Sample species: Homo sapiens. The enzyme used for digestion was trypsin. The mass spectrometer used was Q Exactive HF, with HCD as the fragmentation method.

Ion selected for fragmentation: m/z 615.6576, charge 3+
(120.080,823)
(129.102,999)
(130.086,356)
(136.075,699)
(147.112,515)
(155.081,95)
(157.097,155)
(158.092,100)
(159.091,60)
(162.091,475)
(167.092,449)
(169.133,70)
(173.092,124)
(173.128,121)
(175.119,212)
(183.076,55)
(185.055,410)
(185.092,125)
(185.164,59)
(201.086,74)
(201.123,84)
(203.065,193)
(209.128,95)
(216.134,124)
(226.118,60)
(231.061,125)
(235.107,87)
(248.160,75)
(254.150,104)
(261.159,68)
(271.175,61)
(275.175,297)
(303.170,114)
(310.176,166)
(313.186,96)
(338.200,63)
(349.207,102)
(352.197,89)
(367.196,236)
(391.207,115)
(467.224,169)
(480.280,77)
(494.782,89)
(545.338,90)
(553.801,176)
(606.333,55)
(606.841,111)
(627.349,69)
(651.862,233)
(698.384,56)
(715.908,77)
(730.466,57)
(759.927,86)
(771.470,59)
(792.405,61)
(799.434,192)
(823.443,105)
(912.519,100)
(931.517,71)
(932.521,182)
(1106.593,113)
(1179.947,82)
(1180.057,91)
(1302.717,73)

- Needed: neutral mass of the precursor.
  The neutral mass is 1843.951 Da, from (m/z − 1.00728) × 3.

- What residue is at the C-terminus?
  Lysine (K).

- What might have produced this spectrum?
  1. DDPSKPVH[Carbamidomethyl]LTAFLGYK | 90%

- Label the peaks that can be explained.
    120.080 imm(F)
  129.102 y1-H2O
  130.086 y1-NH3
  136.075 imm(Y)
  147.112 y1
  155.081 TA-H2O internal
  157.097 PS-CO internal
  173.092 TA internal
  185.092 PS internal
  203.065 a2
  216.134 SK internal
  231.061 b2
  261.159 FL internal
  310.176 y2
  313.186 PSK internal
  367.196 y3
  391.207 PVH[Carbamidomethyl] internal
  467.224 b8^2+
  480.280 y4
  553.801 y9^2+
  627.349 y5
  651.862 y11^2+
  698.384 y6
  715.908 y12^2+
  799.434 y7
  912.519 y8
  1106.593 y9
  1302.717 y11

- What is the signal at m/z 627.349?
  The signal at m/z 627.349 is annotated y5: the last 5 residues (FLGYK), charge 1+.

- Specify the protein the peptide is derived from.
  Large ribosomal subunit protein uL3 (RPL3, P39023), residues 35 to 50.

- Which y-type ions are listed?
  y1, y2, y3, y4, y5, y6, y7, y8, y9, y11 and y12.